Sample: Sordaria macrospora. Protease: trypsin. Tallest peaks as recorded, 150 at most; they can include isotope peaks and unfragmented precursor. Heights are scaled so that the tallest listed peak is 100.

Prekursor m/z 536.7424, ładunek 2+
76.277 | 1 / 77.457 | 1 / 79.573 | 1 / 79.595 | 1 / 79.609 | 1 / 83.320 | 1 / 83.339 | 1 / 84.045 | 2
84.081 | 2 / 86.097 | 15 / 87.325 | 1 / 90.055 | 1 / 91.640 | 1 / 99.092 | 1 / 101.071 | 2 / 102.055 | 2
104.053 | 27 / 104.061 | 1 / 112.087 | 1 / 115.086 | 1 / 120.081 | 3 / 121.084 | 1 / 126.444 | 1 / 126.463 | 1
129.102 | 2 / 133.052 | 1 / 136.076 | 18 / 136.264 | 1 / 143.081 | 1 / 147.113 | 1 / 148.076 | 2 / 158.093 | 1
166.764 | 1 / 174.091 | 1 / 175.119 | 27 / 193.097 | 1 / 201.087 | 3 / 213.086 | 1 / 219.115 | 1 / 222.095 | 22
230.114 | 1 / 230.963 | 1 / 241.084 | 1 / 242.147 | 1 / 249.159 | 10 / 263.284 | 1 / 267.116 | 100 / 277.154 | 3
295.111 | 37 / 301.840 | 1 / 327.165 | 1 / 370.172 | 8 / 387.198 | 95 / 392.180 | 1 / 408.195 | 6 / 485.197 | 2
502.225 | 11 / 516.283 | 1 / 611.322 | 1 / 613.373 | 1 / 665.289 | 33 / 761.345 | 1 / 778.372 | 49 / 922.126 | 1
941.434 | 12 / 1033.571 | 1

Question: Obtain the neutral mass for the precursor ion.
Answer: Taking the proton mass 1.00728 off the m/z and then multiplying by 2 gives 1071.470 Da.

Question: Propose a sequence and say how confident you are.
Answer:
1) MYLYDPDR: very high, 99%

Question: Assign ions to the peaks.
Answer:
86.097 → imm L/I
104.053 → imm M
112.087 → imm R-17
136.076 → imm Y
158.093 → y1-17
175.119 → y1
213.086 → internal-DP
249.159 → internal-YL-28
267.116 → a2
277.154 → internal-YL
295.111 → b2
370.172 → y3-17
387.198 → y3
392.180 → internal-LYD
408.195 → b3
485.197 → y4-17
502.225 → y4
665.289 → y5
761.345 → y6-17
778.372 → y6
941.434 → y7